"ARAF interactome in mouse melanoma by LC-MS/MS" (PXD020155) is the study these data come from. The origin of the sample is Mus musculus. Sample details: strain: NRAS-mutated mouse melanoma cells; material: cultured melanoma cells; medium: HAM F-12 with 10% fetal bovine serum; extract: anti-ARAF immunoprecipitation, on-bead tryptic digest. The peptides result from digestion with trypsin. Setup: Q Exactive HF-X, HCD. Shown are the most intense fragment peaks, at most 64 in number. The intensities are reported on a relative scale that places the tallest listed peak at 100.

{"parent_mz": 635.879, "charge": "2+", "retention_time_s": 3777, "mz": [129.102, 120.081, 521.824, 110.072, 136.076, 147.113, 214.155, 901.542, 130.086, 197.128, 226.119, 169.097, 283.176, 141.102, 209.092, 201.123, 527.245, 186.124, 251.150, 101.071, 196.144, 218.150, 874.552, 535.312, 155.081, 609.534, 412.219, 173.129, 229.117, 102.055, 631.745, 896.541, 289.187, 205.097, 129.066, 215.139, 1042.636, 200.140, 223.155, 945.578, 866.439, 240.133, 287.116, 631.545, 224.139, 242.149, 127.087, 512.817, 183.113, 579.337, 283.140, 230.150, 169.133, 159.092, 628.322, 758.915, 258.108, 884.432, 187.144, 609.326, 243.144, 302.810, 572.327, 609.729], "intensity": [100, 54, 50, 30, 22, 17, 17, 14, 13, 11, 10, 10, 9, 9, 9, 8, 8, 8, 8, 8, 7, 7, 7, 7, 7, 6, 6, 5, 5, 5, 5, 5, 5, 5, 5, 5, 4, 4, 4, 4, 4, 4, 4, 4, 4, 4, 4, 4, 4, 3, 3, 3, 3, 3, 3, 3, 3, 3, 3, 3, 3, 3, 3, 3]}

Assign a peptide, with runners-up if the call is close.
{"LDPATLRFPLK": "98%"}

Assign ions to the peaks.
120.081 = Imm-F, 129.102 = y1-H2O, 130.086 = y1-NH3, 147.113 = y1, 201.123 = a2, 229.117 = b2, 512.817 = y9-H2O^2+, 521.824 = y9^2+, 579.337 = y10^2+, 874.552 = y7, 945.578 = y8, 1042.636 = y9

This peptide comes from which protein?
Mediator of RNA polymerase II transcription subunit 23 (Med23, Q80YQ2), residues 243 to 253.

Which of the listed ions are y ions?
y1, y7, y8, y9 and y10.